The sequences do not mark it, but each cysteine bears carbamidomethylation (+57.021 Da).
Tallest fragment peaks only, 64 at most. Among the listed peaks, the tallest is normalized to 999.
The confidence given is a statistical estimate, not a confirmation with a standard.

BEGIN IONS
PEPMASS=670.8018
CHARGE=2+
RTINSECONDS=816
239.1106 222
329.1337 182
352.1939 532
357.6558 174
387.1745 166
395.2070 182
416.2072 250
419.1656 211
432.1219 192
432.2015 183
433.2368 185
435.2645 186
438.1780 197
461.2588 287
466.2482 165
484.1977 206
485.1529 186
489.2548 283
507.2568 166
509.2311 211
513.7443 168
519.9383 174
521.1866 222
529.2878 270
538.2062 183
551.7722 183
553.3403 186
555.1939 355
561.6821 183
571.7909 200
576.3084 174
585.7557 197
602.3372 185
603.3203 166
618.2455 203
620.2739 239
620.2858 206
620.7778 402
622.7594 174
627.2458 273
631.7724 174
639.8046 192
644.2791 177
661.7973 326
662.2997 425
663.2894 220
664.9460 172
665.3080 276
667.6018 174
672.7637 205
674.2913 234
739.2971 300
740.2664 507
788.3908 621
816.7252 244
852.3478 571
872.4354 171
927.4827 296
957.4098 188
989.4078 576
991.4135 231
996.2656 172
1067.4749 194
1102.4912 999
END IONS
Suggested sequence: THLHLADDCMK, probability 99%
Mods: only the fixed ones
Elemental formula: C55H89N17O18S2
Theoretical neutral mass: 1339.6013 Da
Mass error: -9.1 ppm
Explained intensity: 34%
Specificity: one end was not made by the enzyme
Fragment annotation: 239.1106 b2 | 352.1939 b3 | 435.2645 LHLA internal | 438.1780 y3 | 461.2588 a4 | 489.2548 b4 | 602.3372 b5 | 620.2858 y10(2+) | 661.7973 precursor-H2O(2+) | 662.2997 precursor-NH3(2+) | 788.3908 b7 | 852.3478 y7 | 989.4078 y8 | 1102.4912 y9

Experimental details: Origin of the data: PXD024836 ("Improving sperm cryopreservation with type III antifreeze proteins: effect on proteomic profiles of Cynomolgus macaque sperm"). Recorded for this sample: organism: Macaca fascicularis; material: sperm. Protein cleavage by trypsin. Analysis was carried out on timsTOF Pro.